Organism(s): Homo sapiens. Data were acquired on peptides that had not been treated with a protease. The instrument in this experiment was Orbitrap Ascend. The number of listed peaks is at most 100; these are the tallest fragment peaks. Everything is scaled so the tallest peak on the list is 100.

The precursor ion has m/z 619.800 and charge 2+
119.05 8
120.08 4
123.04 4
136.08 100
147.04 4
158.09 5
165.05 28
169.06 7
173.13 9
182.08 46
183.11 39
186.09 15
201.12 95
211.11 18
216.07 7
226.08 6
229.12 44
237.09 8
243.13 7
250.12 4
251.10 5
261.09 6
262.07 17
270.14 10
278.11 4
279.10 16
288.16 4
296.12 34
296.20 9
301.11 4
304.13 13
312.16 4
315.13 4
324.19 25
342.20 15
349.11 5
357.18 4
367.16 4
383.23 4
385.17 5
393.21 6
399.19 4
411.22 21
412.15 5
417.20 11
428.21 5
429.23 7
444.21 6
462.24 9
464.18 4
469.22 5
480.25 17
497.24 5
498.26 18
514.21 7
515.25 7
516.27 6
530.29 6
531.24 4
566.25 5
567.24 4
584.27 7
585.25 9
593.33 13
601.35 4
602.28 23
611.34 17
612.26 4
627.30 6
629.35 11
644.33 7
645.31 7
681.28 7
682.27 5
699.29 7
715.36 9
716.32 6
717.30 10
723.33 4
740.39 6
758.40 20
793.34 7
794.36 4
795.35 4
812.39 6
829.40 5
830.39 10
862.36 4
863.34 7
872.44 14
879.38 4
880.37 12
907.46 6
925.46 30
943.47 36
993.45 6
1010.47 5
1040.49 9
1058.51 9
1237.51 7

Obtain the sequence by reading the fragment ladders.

A neutral mass of 1237.585 Da follows from the precursor at m/z 619.800 with charge 2+.

The y ladder begins at 19.018 (water plus a proton) and is read from the C-terminus:
y1 182.08: +163.06 = Y
y2 296.12: +114.04 = N
y3 367.16: +71.04 = A
y? 723.33: +356.17 = a gap, not read here
Step from the final y ion to the whole peptide (MH+): 515.26 = a gap, not read here

b ladder from the N-terminus, baseline proton = 1.007:
b2 229.12: +228.11 = a gap that could be D + L/I, or E + V, or M + P
b3 342.20: +113.08 = L/I
b4 429.23: +87.03 = S
b5 516.27: +87.04 = S
b6 629.35: +113.08 = L/I
b7 758.40: +129.05 = E
b8 872.44: +114.04 = N
b9 943.47: +71.03 = A
MH+ - H2O - last b ion: 277.11 = a gap that could be N + Y

The steps fix [228.11 Da]LSSLENANY, where a mass stands for residues that they leave open. Read L as L or I.

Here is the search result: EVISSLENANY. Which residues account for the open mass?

EV weighs 228.111, for the gap of 228.11.
Whole peptide: calculated 1237.583 Da, measured 1237.585.

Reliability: 99%
Explained peaks: immonium Y 136.08, NA-CO internal 158.09, y1 182.08, NA internal 186.09, a2 201.12, b2-H2O 211.11, b2 229.12, LE internal 243.13, ISS-H2O internal 270.14, y2-H2O 278.11, y2-NH3 279.10, ISS internal 288.16, y2 296.12, ENA internal 315.13, b3-H2O 324.19, b3 342.20, LEN internal 357.18, y3 367.16, b4-H2O 411.22, SSLE internal 417.20, LENA internal 428.21, b4 429.23, SLEN internal 444.21, y4-NH3 464.18, b5-H2O 498.26, b5 516.27, a6 601.35, b6-H2O 611.34, b6 629.35, y6 723.33, b7-H2O 740.39, b7 758.40, y7-NH3 793.34, b8 872.44, y8-H2O 879.38, y8-NH3 880.37, b9-H2O 925.46, b9 943.47, y9-NH3 993.45, b10-NH3 1040.49